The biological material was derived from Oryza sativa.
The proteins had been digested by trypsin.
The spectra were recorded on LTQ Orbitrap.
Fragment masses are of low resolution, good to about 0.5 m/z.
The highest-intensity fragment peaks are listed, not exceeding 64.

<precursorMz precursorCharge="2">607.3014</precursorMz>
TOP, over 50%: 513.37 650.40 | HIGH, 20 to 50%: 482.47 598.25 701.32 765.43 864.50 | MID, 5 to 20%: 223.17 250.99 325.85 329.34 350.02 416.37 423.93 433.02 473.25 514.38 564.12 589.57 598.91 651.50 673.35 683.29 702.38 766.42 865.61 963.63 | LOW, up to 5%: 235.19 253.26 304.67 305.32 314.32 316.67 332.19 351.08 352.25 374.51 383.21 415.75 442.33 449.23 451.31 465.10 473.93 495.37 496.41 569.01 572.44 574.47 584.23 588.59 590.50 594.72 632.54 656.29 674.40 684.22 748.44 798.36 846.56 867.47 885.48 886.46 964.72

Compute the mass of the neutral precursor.
1212.588 Da; that is (m/z − 1.00728) times 2.

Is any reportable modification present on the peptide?
No, none to report.

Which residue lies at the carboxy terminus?
Arginine, i.e. R.

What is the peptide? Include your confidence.
SYVVDHPSPGR, probability 99%

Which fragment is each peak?
- a2, 223.17
- b2, 250.99
- y6++, 325.85
- y3, 329.34
- b3, 350.02
- b3 iso1, 351.08
- y7++, 383.21
- y4, 416.37
- y8++, 433.02
- b4, 449.23
- y9++, 482.47
- y5-H2O, 495.37
- y5, 513.37
- y5 iso1, 514.38
- y10++ or b5, 564.12
- parent-H2O++, 598.25
- y6, 650.40
- y6 iso1, 651.50
- a6, 673.35
- b6-H2O, 683.29
- b6-H2O iso1, 684.22
- b6, 701.32
- b6 iso1, 702.38
- y7, 765.43
- y7 iso1, 766.42
- b7, 798.36
- y8, 864.50
- y8 iso1, 865.61
- b8-H2O, 867.47
- b8, 885.48
- b8 iso1, 886.46
- y9, 963.63
- y9 iso1, 964.72

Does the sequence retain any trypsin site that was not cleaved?
Count: 0.

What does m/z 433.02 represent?
Assignment for m/z 433.02: y8++, i.e. the last 8 residues (VDHPSPGR), charge 2+.

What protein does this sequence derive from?
Eukaryotic translation initiation factor 4G (Os07g0555200, B9FXV5), residues 1058 to 1068.